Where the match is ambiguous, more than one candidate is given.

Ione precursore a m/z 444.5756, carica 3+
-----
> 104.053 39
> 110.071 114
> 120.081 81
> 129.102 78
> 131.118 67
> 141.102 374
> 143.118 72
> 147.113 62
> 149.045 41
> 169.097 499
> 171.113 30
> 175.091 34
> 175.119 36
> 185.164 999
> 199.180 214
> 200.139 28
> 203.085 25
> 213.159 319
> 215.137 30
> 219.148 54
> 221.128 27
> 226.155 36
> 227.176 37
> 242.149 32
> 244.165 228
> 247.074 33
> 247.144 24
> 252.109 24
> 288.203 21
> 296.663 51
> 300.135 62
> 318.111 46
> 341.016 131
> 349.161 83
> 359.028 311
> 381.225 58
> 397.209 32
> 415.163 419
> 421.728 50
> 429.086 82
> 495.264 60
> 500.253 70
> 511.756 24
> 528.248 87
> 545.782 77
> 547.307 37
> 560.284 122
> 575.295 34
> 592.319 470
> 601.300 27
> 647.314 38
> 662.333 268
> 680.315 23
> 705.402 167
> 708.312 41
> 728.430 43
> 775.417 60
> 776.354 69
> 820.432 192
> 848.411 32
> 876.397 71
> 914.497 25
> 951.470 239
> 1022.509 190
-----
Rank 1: IVPAMDLPNHPK
Confidence in the match: 99%
PTMs: none; Precursor mass error: -1.3 ppm; Observed mass: 1330.705 Da; Order taken from the database: I1-V2
Interpreted peaks: 147.11 y1; 244.17 y2; 381.23 y3; 495.26 y4; 592.32 y5; 296.66 y5²⁺; 705.40 y6; 820.43 y7; 951.47 y8; 1022.51 y9; 511.76 y9²⁺; 560.28 y10²⁺; 213.16 b2; 129.10 y1-H2O; 226.16 y2-H2O; 575.30 y5-NH3; 601.30 y11-NH3²⁺; 185.16 a2; 141.10 PA-CO internal; 169.10 PA internal; 175.09 AM-CO internal; 203.09 AM internal; 247.07 MD internal; 252.11 NH internal; 300.14 PAM internal; 318.11 AMD internal; 349.16 PNH internal; 415.16 PAMD internal; 528.25 PAMDL internal; 104.05 Imm-M; 110.07 Imm-H

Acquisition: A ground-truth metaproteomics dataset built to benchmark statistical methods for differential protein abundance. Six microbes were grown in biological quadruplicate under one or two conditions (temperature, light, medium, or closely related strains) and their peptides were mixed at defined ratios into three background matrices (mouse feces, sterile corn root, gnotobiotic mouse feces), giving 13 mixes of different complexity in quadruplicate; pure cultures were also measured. Enzyme: trypsin. The fragmentation method was HCD, and the measurements were made on Orbitrap Exploris 480.